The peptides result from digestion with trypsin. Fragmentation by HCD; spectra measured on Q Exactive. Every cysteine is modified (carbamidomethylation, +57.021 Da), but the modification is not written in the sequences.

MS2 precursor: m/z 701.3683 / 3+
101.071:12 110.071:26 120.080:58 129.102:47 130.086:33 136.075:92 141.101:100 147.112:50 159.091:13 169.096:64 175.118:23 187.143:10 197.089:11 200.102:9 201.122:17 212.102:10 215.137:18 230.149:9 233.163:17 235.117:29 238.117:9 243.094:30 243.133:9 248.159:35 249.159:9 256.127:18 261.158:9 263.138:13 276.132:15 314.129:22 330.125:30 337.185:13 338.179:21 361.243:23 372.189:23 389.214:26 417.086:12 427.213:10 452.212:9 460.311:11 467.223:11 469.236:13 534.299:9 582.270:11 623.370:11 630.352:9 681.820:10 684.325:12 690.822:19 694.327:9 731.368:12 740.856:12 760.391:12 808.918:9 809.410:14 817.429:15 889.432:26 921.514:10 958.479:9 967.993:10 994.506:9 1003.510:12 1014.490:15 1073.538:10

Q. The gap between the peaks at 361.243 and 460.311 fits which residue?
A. Between the peaks lies a gap of 99.068, matching valine (V), for which the residue mass is 99.068.

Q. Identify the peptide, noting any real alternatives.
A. PASVNPHTEFTAQVYVLTK
Conf.: almost certain, 99%

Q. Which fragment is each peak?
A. a(2) 141.101, imm Y 136.075, b(2) 169.096, imm F 120.080, y(1) 147.112, y(1)-H2O 129.102, y(2) 248.159, y(1)-NH3 130.086, internal-PH 235.117, imm H 110.071, internal-ASVN 372.189, y(3) 361.243, b(13) 2+ 690.822, b(3) 256.127, internal-LT 215.137, y(14) 2+ 817.429, b(5) 469.236, b(4)-H2O 337.185, internal-VY 263.138, imm Q 101.071, y(13)-NH3 2+ 760.391, b(9) 2+ 467.223, y(4) 460.311, y(5) 623.370, b(11)-H2O 2+ 582.270, internal-LT-CO 187.143, internal-NP 212.102, b(13)-H2O 2+ 681.820, y(14)-NH3 2+ 808.918, y(2)-H2O 230.149, b(3)-H2O 238.117, y(18)-NH3 2+ 994.506, b(5)-NH3 452.212, internal-AQ 200.102

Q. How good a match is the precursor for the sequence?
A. From the calculated m/z, 701.3687, an error of -0.6 ppm follows.